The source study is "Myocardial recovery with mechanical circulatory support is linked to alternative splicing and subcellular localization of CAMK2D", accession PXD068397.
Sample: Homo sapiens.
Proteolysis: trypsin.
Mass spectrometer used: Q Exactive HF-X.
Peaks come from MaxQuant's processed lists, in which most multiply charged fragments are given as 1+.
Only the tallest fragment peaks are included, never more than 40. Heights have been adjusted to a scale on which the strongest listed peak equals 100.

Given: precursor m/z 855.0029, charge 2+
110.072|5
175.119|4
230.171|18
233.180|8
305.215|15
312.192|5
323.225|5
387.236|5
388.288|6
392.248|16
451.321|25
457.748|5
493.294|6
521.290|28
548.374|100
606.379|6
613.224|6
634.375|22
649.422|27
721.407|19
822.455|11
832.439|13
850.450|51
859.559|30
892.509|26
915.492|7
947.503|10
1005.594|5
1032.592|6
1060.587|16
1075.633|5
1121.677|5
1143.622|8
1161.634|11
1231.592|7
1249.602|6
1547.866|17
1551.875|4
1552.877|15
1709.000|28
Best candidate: [TMTpro]-SEISEPITPK[TMTpro]
Est. probability: 99%
Alternatives: nothing close
PTMs: a TMTpro tag on the N-terminus and a TMTpro tag on K10
Precursor error: +0.5 ppm
Share of listed intensity explained: 75%
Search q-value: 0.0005
Protein: Titin (TTN, Q8WZ42)
Organism: Homo sapiens
Cleavage: one end was not made by the enzyme
Order not fixed by the main ion series: none
Fragment assignments:
305.215 tag ion
312.192 internal PIT
392.248 b1
451.321 y1
493.294 a2
521.290 b2
548.374 y2
606.379 a3
634.375 b3
649.422 y3
721.407 b4
822.455 a5
832.439 b5-H2O
850.450 b5
859.559 y5
947.503 b6
1032.592 a7
1060.587 b7
1075.633 y7
1143.622 b8-H2O
1161.634 b8
1709.000 parent